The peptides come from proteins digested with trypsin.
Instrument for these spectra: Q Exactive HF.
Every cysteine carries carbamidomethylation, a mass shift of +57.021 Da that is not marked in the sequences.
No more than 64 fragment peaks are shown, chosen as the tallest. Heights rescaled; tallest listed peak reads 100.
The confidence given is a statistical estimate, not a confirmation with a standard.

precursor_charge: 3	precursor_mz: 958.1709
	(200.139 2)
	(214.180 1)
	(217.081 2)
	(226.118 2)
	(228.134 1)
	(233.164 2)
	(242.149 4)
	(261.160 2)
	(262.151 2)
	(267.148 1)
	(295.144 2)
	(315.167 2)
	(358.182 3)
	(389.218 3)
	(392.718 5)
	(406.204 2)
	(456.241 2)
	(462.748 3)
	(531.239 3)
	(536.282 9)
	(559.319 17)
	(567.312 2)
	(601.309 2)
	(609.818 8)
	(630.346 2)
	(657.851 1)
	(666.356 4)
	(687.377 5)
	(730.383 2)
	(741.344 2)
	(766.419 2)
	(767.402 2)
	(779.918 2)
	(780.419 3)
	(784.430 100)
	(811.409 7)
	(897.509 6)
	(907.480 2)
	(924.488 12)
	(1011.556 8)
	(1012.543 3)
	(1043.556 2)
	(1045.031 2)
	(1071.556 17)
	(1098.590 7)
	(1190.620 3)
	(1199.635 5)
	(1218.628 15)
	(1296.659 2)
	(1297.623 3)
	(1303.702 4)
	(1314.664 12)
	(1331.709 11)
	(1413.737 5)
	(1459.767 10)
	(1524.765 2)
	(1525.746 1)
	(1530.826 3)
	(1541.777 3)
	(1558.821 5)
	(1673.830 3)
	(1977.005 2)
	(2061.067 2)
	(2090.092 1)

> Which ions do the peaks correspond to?
y_2 +SR	262.15
y_5 +PSL	559.32
y_7 +GA	687.38
y_8 +P	784.43
y_8(2+)	392.72
y_9 +I	897.51
y_10 +N	1011.56
y_11 +S	1098.59
y_12 +T	1199.64
y_13 +D	1314.66
y_14 +V	1413.74
y_15 +Q	1541.78
b_3 +NSR	358.18
b_7	811.41
b_7(2+)	406.20
b_8 +I	924.49
b_8(2+)	462.75
b_9 +F	1071.56
b_9(2+)	536.28
b_10 +F	1218.63
b_10(2+)	609.82
b_11 +L	1331.71
b_11(2+)	666.36
b_12 +Q	1459.77
b_12(2+)	730.38
b_13 +V	1558.82
b_13(2+)	779.92
b_18(2+)	1045.03
y_8-H2O	766.42
y_8-NH3	767.40
y_13-H2O	1296.66
y_13-NH3	1297.62
y_15-NH3	1524.77
b_10-NH3(2+)	601.31
b_11-NH3(2+)	657.85
a_9	1043.56
LN-CO internal	200.14
DT internal	217.08
PGA internal	226.12
LN internal	228.13
IF-CO internal	233.16
LQ internal	242.15
IF internal	261.16
FF-CO internal	267.15
FF internal	295.14
SNI internal	315.17
FLQ internal	389.22
LQVD internal	456.24
PLNEI internal	567.31
b_13(2+) 13C	780.42

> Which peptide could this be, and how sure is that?
NSRPLNEIFFLQVDTSNIPGAPSLSR
Conf.: almost certain
Runners-up: -

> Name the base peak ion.
At m/z 784.430: y_8, corresponding to the last 8 residues (PGAPSLSR), charge 1+.

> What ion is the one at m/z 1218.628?
m/z 1218.628 is assigned as b_10, that is, the first 10 residues (NSRPLNEIFF), charge 1+.